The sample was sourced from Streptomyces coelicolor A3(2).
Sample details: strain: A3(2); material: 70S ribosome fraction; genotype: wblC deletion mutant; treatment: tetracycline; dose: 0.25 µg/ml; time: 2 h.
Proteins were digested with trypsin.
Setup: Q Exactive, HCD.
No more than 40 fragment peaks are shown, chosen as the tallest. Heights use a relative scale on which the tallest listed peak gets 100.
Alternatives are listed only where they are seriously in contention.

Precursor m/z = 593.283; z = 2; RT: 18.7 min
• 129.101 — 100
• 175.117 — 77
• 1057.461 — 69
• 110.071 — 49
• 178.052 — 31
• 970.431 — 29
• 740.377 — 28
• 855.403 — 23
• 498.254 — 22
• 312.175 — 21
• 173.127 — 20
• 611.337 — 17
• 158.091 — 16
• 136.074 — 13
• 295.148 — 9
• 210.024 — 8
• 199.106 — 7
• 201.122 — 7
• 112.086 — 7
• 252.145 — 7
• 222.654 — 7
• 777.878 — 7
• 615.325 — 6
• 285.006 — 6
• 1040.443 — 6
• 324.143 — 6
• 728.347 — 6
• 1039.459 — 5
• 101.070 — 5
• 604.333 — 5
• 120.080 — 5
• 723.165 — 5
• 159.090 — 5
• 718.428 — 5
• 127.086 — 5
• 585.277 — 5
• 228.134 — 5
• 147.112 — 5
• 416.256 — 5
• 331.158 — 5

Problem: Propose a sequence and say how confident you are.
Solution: KSDDELWHR 99%

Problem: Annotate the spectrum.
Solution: {"110.071": "imm. H", "112.086": "imm. R-NH3", "158.091": "y1-NH3", "159.090": "imm. W", "175.117": "y1", "199.106": "b2-NH3", "295.148": "y2-NH3", "312.175": "y2", "324.143": "internal WH", "331.158": "b3", "498.254": "y3", "611.337": "y4", "740.377": "y5", "855.403": "y6", "970.431": "y7", "1039.459": "y8-H2O", "1040.443": "y8-NH3", "1057.461": "y8"}

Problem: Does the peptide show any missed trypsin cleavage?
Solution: The sequence shows 1: after K1.

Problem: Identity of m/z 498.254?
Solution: For m/z 498.254, the assignment is y3: the last 3 residues (WHR), charge 1+.

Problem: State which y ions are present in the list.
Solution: y1, y2, y3, y4, y5, y6, y7 and y8.